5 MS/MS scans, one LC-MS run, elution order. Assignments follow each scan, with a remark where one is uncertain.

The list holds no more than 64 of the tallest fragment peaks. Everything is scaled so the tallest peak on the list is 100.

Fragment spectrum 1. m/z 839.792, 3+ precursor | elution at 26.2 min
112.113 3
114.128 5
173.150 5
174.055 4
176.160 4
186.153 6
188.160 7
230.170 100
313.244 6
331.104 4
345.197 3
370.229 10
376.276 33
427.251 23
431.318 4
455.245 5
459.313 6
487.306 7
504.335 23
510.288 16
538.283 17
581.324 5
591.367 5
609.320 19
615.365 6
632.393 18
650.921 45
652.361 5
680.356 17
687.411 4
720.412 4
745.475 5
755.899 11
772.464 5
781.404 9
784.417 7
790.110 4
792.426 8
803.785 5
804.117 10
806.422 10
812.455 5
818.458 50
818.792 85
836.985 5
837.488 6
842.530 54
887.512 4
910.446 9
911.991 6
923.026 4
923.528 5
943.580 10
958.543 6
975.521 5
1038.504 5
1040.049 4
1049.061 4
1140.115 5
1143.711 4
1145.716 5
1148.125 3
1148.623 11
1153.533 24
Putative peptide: [+229.1629]-D[-18.0106]QM[+15.9949]AATEQDK[+229.1629]TPLQQK[+229.1629] (65%); none of these (35%)
Ion assignments:
230.170	whole tag
376.276	y1
427.251	a2
455.245	b2
487.306	y2-NH3
504.335	y2
538.283	b3-CH4SO
609.320	b4-CH4SO
615.365	y3-NH3
632.393	y3
650.921	y7 2+
680.356	b5-CH4SO
745.475	y4
772.464	y9 2+
781.404	b6-CH4SO
818.458	parent-CH4SO 3+
818.792	parent-CH4SO 3+ iso1
836.985	y10 2+
837.488	y10 2+ iso1
842.530	y5
887.512	y11 2+
910.446	b7-CH4SO
923.026	y12 2+
923.528	y12 2+ iso1
943.580	y6
958.543	y13 2+
1038.504	b8-CH4SO
1153.533	b9-CH4SO

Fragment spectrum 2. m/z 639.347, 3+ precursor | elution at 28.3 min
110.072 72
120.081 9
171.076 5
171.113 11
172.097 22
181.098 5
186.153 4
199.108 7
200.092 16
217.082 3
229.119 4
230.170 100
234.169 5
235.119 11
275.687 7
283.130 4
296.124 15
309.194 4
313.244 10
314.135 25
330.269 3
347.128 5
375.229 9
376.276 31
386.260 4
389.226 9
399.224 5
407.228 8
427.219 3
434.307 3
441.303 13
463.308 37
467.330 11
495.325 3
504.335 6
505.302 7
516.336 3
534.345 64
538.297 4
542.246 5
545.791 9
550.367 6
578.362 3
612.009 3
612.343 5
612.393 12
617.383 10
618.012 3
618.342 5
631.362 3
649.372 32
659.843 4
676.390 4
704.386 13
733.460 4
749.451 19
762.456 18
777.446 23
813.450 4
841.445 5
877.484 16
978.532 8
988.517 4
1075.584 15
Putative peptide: [+229.1629]-VM[+15.9949]K[+100.0160]HPTDLDASK[+229.1629] (90%)
PTMs: a TMT 6/10/11-plex tag on the N-terminus, oxidation on M2, succinylation on K3 and a TMT 6/10/11-plex tag on K12
Monoisotopic mass: 1915.0127 Da
Cleavages seen: 9 of 11
Ion assignments:
110.072	H immonium
171.113	internal PT-CO
181.098	internal PT-H2O
199.108	internal PT
217.082	internal TD
229.119	internal DL
230.170	whole tag
235.119	internal HP
296.124	internal PTD-H2O
314.135	internal PTD
376.276	y1
427.219	internal PTDL
463.308	y2
516.336	y3-H2O
534.345	y3
538.297	y8 2+
542.246	internal PTDLD
618.012	parent-CH4SO 3+
618.342	parent-CH4SO 3+ iso1
631.362	y4-H2O
649.372	y4
676.390	a3
704.386	b3
762.456	y5
777.446	b4-CH4SO
813.450	a4
841.445	b4
877.484	y6
978.532	y7
1075.584	y8

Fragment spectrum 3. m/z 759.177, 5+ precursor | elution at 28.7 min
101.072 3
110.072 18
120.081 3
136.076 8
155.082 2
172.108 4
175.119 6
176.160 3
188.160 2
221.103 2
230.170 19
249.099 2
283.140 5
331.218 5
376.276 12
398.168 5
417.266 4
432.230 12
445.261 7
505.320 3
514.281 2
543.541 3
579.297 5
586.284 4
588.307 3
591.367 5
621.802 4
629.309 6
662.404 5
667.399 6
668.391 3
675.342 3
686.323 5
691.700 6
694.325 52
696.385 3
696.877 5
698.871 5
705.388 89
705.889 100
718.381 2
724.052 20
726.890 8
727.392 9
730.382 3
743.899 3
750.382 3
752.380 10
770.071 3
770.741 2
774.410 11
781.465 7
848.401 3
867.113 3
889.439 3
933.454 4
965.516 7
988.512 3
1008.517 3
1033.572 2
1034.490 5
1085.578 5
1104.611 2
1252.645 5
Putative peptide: [+229.1629]-SDFDPGQDTYQHPPK[+229.1629]DSSGQRVDVSPTSQR selected as M+2 (85%); none of these (15%)
PTMs: a TMT 6/10/11-plex tag on the N-terminus and a TMT 6/10/11-plex tag on K15
Monoisotopic mass: 3788.8396 Da
Cleavages seen: 13 of 29
Ion assignments:
101.072	Q immonium
110.072	H immonium
120.081	F immonium
136.076	Y immonium
175.119	y1
230.170	whole tag
283.140	internal PGQ
398.168	internal DPGQ
432.230	b2
579.297	b3
588.307	y5
667.399	internal PPK[+229.1629]D
675.342	y6
691.700	y17 3+
694.325	b4
724.052	y18 3+
752.380	y14 2+
774.410	y7
848.401	b6
889.439	y8
988.512	y9
1085.578	y18 2+

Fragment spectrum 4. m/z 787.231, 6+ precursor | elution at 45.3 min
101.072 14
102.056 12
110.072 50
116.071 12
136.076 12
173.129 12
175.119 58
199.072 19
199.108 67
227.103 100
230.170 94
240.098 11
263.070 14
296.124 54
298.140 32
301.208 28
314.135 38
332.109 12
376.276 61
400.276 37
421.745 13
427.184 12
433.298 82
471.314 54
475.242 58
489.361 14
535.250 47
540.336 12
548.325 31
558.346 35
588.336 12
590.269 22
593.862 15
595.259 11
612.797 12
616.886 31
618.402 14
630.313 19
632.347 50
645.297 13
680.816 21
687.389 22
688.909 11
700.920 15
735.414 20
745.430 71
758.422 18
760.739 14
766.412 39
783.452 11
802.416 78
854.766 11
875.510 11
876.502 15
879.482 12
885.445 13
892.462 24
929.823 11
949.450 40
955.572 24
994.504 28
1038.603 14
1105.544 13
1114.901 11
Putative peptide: [+229.1629]-AVASEDM[+15.9949]PESLPEAEQLLQQHAAIK[+229.1629]EEIDAHRDDYHR selected as M+2 (85%); none of these (15%)
PTMs: a TMT 6/10/11-plex tag on the N-terminus, oxidation on M7 and a TMT 6/10/11-plex tag on K25
Monoisotopic mass: 4715.3291 Da
Cleavages seen: 12 of 36
Ion assignments:
101.072	Q immonium
102.056	E immonium
110.072	H immonium
136.076	Y immonium
175.119	y1
230.170	whole tag
296.124	internal PES-H2O
298.140	internal PEA
301.208	b1
314.135	internal PES
332.109	internal SED
400.276	b2
427.184	internal PEAE
471.314	b3
475.242	y3
535.250	y8 2+
540.336	b4-H2O
558.346	b4
590.269	y4
687.389	b5
802.416	b6
929.823	y21 3+
949.450	b7

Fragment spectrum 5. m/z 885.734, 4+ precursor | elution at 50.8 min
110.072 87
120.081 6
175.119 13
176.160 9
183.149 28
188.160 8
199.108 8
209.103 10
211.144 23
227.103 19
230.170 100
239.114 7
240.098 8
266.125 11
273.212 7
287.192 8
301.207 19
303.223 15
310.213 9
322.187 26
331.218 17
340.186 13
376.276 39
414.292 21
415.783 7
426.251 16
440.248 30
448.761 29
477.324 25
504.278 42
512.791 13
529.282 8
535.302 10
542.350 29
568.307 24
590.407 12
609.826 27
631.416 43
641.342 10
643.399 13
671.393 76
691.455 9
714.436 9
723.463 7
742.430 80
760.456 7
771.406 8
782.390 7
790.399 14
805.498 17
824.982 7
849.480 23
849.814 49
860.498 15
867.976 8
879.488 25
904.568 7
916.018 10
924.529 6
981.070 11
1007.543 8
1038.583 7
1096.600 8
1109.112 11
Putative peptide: [+229.1629]-ALQEAHQQTLDDLQAEE[+14.0157]DK[+229.1629]VNTLTK[+229.1629] (60%); [+229.1629]-ALQEAHQQTLDDLQAEED[+14.0157]K[+229.1629]VNTLTK[+229.1629] (20%); [+229.1629]-ALQEAHQQTLDDLQAE[+14.0157]EDK[+229.1629]VNTLTK[+229.1629] (10%)
Too few site-determining ions to place the modification firmly.
Ion assignments (top candidate):
110.072	H immonium
209.103	internal AH
230.170	whole tag
266.125	internal HQ
273.212	a1
287.192	y3-NH3 2+
301.207	b1
376.276	y1
414.292	b2
440.248	b6 2+
477.324	y2
504.278	b7 2+
542.350	b3
568.307	b8 2+
590.407	y3
609.826	b9-H2O 2+
631.416	y7 2+
643.399	a4
671.393	b4
691.455	y4
714.436	a5
742.430	b5
760.456	y9 2+
790.399	b12 2+
805.498	y5
824.982	y10 2+
860.498	y11 2+
879.488	b6
904.568	y6
916.018	y12-NH3 2+
924.529	y12 2+
981.070	y13 2+
1007.543	b7
1038.583	y14 2+

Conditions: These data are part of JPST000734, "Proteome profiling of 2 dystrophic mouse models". The sample was sourced from Mus musculus. Proteome profiling of tibialis anterior muscle from wild-type C57BL/6 mice and two dystrophin-deficient Duchenne muscular dystrophy models (mdx and mdx52) at three ages, with three mice per group. Each age was analysed as one TMT10 set containing all three genotypes, then fractionated by peptide isoelectric focusing. Recorded for this sample: strain: C57BL/6 background; material: tibialis anterior muscle; health: mixed: healthy and Duchenne muscular dystrophy models; time: 80 weeks of age; multiplexed genotypes: wild type, mdx, mdx52 (3 mice each); fraction: IEF fraction 47. Cleaved with trypsin. Tandem mass spectra were obtained on Q Exactive by means of HCD fragmentation.